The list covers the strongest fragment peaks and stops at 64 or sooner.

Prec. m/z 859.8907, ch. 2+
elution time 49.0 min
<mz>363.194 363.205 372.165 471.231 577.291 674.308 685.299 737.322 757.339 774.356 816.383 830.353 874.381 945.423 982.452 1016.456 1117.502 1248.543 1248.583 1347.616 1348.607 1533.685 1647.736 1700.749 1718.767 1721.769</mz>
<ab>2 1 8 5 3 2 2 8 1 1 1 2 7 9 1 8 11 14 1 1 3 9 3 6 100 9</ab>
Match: ANWVMTAAHC[+57.0215]VDTSR
Chance of being right: 99%
Modified residues: carbamidomethylation on C10
Chemical formula: C71H111N23O23S2
Calculated monoisotopic mass: 1717.7665 Da
Mass error: +0.2 ppm
Bonds covered: 11 of 14
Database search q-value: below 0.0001
Observed mass: 1717.767 Da
Explained peaks: 363.194: y3; 372.165: b3; 471.231: b4; 577.291: y5; 674.308: y12(2+); 737.322: y6; 757.339: b7-17; 774.356: b7; 874.381: y7; 945.423: y8; 982.452: b9; 1016.456: y9; 1117.502: y10; 1248.543: y11; 1347.616: y12; 1533.685: y13; 1647.736: y14; 1718.767: prec

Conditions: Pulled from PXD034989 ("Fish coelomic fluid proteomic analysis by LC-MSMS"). The sample was digested using trypsin. Note that the instrument was timsTOF Pro.